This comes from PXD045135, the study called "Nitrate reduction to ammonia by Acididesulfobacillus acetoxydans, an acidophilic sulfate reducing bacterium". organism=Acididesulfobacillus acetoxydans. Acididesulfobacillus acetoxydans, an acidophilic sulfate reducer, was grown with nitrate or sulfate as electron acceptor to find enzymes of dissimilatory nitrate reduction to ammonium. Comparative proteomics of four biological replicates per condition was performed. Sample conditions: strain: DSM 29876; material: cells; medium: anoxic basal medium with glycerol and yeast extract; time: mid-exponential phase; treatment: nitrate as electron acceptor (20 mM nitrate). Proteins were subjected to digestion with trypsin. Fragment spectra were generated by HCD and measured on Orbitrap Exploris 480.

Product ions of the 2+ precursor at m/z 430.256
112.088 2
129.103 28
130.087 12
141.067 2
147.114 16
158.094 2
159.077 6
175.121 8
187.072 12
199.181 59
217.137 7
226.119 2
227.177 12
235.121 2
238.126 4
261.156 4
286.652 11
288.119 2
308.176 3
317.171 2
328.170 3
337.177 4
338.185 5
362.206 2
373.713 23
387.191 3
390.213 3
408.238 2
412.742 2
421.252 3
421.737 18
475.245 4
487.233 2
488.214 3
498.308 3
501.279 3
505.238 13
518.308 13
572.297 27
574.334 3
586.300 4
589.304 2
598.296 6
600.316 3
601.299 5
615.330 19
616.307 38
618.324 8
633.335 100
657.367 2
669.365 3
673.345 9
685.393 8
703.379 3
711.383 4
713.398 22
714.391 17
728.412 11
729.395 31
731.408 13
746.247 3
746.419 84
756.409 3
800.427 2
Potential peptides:
#1 LLDRTNK - 99%
Formula: C36H66N12O12
Share of listed intensity explained: 66%
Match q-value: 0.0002
Stretches of unproven order: none
Fragment assignments:
112.088,R-NH3 immonium
129.103,y1-H2O
130.087,y1-NH3
147.114,y1
199.181,a2
227.177,b2
261.156,y2
317.171,y5++
362.206,y3
373.713,y6++
421.252,precursor-H2O++
498.308,b4
501.279,y4-NH3
518.308,y4
615.330,y5-H2O
616.307,y5-NH3
633.335,y5
713.398,b6
728.412,y6-H2O
729.395,y6-NH3
746.419,y6
Probable co-eluting peptide: GETPHYR/2 at m/z 430.21, with y1 175.121, b2 187.072, b3 288.119, y2 338.185, y3 475.245, y4 572.297, y5 673.345